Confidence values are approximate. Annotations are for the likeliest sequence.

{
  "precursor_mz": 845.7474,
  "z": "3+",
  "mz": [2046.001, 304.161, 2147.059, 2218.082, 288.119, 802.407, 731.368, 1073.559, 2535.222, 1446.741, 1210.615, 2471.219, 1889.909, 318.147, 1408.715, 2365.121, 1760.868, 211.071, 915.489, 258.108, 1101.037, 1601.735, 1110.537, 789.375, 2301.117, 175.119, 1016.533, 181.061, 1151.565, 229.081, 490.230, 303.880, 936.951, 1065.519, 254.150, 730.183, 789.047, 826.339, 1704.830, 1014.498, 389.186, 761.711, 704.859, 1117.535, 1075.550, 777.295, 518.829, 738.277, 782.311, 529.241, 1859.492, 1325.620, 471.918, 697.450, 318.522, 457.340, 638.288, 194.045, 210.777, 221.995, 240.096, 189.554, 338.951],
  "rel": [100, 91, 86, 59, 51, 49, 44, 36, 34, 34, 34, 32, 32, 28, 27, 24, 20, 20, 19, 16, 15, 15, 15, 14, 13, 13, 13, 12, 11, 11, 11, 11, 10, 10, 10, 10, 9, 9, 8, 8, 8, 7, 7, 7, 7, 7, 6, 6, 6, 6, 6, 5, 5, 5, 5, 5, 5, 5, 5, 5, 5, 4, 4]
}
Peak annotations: y1 at 175.12, b3-CH4SO at 254.15, y2 at 304.16, b3 at 318.15, b4 at 389.19, b5 at 490.23, b6-H2O at 529.24, y14^2 at 704.86, y7 at 731.37, y23^3 at 789.05, y23^3 13C at 789.38, y8 at 802.41, y9 at 915.49, y18-NH3^2 at 936.95, b21-H2O^2 at 1014.50, y10 at 1016.53, y21-NH3^2 at 1065.52, y11 at 1073.56, y22-NH3^2 at 1101.04, y12 at 1210.62, b13 at 1325.62, y14 at 1408.72, y17 at 1760.87, y18 at 1889.91, b21 at 2046.00, y21 at 2147.06, y22 at 2218.08, y23-CH4SO at 2301.12, y23 at 2365.12, p at 2535.22
Match: GIM(+15.99)ATGVEHTNPTHGTLAGAIADER
Match confidence: 99%
Elemental formula: C105H171N33O38S
Mass error: +0.8 ppm
Bond coverage: 16 of 24
Source protein: Radical SAM domain protein (NVIE_028400, A0A060HKS1)
Taxon: Nitrososphaera viennensis
Residues the ladder does not order: G1-I2, G6-V7, H9-N11, P12-T13, G19-I21, A22-D23

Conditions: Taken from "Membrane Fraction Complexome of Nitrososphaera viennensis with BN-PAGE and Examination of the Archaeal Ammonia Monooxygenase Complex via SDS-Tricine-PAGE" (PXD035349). Biological source: Nitrososphaera viennensis EN76. Experimental condition: strain: EN76; material: membrane fraction; medium: freshwater medium with ammonium chloride and pyruvate; setting: continuous bioreactor culture; extract: n-dodecyl-beta-D-maltoside solubilised membrane proteins, gel bands. Cleaved with trypsin. Instrument = Q Exactive HF. Fragment peaks have been charge-reduced to 1+ wherever their charge could be determined.